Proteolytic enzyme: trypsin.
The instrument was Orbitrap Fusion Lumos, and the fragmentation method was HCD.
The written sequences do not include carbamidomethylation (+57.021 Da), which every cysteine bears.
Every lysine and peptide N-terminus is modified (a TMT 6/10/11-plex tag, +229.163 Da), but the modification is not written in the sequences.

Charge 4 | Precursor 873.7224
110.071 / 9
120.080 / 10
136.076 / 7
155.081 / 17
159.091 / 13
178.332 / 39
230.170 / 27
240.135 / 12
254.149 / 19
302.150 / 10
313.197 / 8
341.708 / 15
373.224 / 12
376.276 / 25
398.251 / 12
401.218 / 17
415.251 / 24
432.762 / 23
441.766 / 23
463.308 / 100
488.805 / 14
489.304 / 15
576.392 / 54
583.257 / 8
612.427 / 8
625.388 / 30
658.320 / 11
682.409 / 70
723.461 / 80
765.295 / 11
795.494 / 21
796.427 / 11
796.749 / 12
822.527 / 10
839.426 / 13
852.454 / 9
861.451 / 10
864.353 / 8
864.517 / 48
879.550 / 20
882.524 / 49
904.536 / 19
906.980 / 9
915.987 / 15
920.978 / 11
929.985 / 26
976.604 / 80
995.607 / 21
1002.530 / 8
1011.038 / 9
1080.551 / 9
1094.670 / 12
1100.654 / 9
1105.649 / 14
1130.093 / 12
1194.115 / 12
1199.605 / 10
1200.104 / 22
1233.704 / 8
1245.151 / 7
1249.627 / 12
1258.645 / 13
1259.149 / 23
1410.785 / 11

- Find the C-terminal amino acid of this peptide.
  K, that is, lysine.

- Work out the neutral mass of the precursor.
  The value is 3490.860 Da, the product of (m/z − 1.00728) and 4.

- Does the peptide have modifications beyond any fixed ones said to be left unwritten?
  No.

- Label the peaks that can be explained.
  y1: 376.276
y2: 463.308
y3: 576.392
y4: 723.461
y5: 822.527
y6: 879.550
y7: 976.604
y7 2+: 488.805
y8: 1105.649
y9: 1233.704
y21 2+: 1199.605
b3: 415.251
b5: 625.388
b6: 682.409
b7: 795.494
b8: 882.524
b9: 995.607
b10: 1094.670
b14: 1410.785
b17 2+: 861.451
b18 2+: 929.985
b21 2+: 1080.551
b22 2+: 1130.093
b23 2+: 1194.115
b24 2+: 1258.645
b24 3+: 839.426
b8-H2O: 864.517
b17-H2O 2+: 852.454
b18-H2O 2+: 920.978
b24-H2O 2+: 1249.627
internal GP: 155.081
internal PGV: 254.149
internal PFG: 302.150
internal PFGV: 401.218
internal PFGVQE: 658.320
immonium H: 110.071
immonium F: 120.080
tag ion: 230.170
y7 2+ iso1: 489.304
y21 2+ iso1: 1200.104
b24 2+ iso1: 1259.149

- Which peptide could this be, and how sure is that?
  AGGPLGLSIVGGSDHSSHPFGVQEPGVFISK (prob. 99%)

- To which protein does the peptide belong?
  Protein scribble homolog (SCRIB, Q14160), residues 1010 to 1040.

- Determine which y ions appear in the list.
  y1, y2, y3, y4, y5, y6, y7, y8, y9 and y21.

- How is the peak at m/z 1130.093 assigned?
  That's b22 2+ at m/z 1130.093, in other words the first 22 residues (AGGPLGLSIVGGSDHSSHPFGV), charge 2+.